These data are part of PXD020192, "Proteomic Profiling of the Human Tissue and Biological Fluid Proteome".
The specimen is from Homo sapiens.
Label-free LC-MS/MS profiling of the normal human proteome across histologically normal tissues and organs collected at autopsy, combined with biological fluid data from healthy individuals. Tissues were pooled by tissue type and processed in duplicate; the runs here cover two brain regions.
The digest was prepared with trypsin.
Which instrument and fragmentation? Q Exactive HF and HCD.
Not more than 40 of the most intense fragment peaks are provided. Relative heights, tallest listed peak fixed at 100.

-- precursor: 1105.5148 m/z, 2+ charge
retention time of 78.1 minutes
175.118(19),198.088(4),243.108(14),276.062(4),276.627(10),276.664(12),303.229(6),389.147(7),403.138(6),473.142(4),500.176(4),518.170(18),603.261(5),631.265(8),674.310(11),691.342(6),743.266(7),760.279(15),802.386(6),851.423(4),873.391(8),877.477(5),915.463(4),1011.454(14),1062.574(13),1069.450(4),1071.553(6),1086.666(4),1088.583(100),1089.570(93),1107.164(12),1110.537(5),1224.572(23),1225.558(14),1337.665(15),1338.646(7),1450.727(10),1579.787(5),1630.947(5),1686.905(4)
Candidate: [+57.0215]-GQC[+57.0215]DLELINVC[+57.0215]NENSLFK
P(correct): 70%
Measured neutral mass: 2209.015 Da
Interpreted peaks:
243.108  b2
389.147  int. C[+57.0215]DL
403.138  b3
518.170  b4
743.266  b6-NH3
760.279  b6
851.423  y7
873.391  b7
1011.454  y8
1110.537  y9
1224.572  y10
1337.665  y11
1450.727  y12
1579.787  y13